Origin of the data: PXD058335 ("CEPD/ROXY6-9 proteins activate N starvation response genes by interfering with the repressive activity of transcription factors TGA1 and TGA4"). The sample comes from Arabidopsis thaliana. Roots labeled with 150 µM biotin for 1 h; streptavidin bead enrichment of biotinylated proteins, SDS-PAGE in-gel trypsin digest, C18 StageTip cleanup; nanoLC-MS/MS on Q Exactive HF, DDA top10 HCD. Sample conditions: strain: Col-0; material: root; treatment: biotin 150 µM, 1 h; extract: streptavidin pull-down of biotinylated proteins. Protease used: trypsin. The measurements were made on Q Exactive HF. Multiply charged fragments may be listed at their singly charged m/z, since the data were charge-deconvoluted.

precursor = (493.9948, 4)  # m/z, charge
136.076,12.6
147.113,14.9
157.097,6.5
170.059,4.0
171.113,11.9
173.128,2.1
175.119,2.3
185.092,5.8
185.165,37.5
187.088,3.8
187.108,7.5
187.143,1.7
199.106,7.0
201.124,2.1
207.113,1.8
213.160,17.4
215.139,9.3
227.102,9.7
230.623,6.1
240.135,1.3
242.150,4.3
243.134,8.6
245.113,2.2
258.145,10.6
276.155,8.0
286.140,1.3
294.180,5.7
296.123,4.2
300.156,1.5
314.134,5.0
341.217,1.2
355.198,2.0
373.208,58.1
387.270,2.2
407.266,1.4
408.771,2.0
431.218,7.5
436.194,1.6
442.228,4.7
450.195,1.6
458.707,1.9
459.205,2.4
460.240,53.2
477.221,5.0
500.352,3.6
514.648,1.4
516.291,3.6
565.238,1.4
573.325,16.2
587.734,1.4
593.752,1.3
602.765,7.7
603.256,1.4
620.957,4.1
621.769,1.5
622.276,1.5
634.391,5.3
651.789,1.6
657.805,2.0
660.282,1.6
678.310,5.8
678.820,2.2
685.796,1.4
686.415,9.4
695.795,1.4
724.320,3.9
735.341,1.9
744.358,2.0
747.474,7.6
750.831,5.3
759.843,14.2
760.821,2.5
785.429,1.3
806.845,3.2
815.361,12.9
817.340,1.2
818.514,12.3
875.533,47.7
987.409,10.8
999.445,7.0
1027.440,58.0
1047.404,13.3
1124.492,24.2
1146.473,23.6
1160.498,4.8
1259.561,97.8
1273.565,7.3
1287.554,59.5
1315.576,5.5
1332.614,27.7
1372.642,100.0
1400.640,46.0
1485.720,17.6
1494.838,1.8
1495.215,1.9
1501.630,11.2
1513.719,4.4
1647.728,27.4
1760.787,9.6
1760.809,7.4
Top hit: IVLEADGYQPYLISPEK + a calcium ion in place of two protons (+37.947 Da) (site open)
P(correct): 90%
Lower-ranked matches: none close
Observed mass: 1971.950 Da
Explained peaks: 136.076 imm Y; 147.113 y1; 157.097 int. SP-CO; 173.128 int. IS-CO; 185.092 int. SP; 185.165 a2; 187.108 y3 2+; 199.106 int. PE-CO; 201.124 int. IS; 213.160 b2; 215.139 int. LE-CO; 227.102 int. PE; 230.623 y4 2+; 243.134 int. LE; 258.145 y2-H2O; 276.155 y2; 296.123 int. SPE-H2O; 314.134 int. SPE; 355.198 y3-H2O; 373.208 y3; 442.228 y4-H2O; 460.240 y4; 573.325 y5; 724.320 y12 2+; 750.831 y13-H2O 2+; 759.843 y13 2+; 815.361 y14-H2O 2+; 999.445 a9; 1027.440 b9; 1124.492 b10; 1259.561 a11; 1287.554 b11; 1372.642 a12; 1400.640 b12; 1485.720 a13; 1513.719 b13; 1647.728 y14; 1760.809 y15